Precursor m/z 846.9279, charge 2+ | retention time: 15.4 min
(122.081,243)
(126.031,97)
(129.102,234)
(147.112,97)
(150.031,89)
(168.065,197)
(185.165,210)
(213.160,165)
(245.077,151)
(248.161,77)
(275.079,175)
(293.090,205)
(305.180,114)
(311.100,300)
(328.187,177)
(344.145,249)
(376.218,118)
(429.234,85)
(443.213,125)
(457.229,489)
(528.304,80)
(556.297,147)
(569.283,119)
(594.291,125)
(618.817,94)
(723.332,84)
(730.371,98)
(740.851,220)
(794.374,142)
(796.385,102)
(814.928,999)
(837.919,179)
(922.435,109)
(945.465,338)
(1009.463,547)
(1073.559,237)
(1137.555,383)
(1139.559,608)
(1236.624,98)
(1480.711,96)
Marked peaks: 147.112 [y1] | 248.161 [y2] | 305.180 [y3] | 376.218 [y4] | 594.291 [y6] | 723.332 [y7] | 794.374 [y8] | 922.435 [y9] | 1009.463 [y10] | 1137.555 [y11] | 569.283 [y11^2+] | 1236.624 [y12] | 618.817 [y12^2+] | 740.851 [y14^2+] | 213.160 [b2] | 328.187 [b3] | 457.229 [b4] | 556.297 [b5] | 129.102 [y1-H2O] | 730.371 [y8-CH4SO] | 945.465 [y10-CH4SO] | 1073.559 [y11-CH4SO] | 185.165 [a2] | 429.234 [a4] | 528.304 [a5] | 814.928 [prec-CH4SO^2+] | 837.919 [prec-H2O^2+] | 245.077 [internal DE] | 344.145 [internal VDE] | 443.213 [internal VDEV]
Match: IVDEVKSQAEAM(+15.99)AGTK
Conf.: almost certain
Modifications: oxidation on M12
Theoretical neutral mass: 1691.8400 Da
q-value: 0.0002
Neutral mass: 1691.841 Da
Order not fixed by the main ion series: I1-V2, A11-M12

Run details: Protein digestion was performed with trypsin. The fragmentation method was HCD.